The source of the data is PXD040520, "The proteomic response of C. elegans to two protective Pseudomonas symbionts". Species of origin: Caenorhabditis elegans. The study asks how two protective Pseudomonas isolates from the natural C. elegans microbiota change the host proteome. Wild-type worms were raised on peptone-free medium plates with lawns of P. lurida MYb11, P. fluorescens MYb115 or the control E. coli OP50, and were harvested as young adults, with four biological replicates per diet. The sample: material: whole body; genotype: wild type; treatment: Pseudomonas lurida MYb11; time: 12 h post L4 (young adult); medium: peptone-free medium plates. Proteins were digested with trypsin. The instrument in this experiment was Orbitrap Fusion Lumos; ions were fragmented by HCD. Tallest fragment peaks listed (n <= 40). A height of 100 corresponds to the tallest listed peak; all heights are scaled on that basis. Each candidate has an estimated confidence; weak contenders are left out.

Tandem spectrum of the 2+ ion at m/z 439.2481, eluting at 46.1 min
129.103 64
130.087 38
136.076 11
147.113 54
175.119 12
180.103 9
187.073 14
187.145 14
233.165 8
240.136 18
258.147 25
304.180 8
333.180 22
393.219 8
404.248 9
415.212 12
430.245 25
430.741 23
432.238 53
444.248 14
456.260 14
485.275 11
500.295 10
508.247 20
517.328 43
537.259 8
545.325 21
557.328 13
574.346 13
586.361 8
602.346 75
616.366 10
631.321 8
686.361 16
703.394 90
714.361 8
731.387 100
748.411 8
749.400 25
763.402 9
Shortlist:
- RFQLGEK, 98%
Mods: none
Molecular formula: C39H64N12O11
Theoretical neutral mass: 876.4818 Da
Precursor error: -0.1 ppm
Intensity explained: 72%
Bonds covered: 5 of 6
Source protein: peptidylprolyl isomerase (fkb-6, O45418)
Location: 193-199
Protein's organism: Caenorhabditis elegans
Precursor neutral mass: 876.482 Da
Order taken from the database: R1-F2
Peak annotations: y1-H2O 129.103 | y1-NH3 130.087 | y1 147.113 | GE internal 187.073 | y2-H2O 258.147 | b2 304.180 | y3 333.180 | a3 404.248 | b3-NH3 415.212 | prec-H2O++ 430.245 | prec-NH3++ 430.741 | b3 432.238 | a4 517.328 | b4 545.325 | b5 602.346 | a6 703.394 | b6-NH3 714.361 | b6 731.387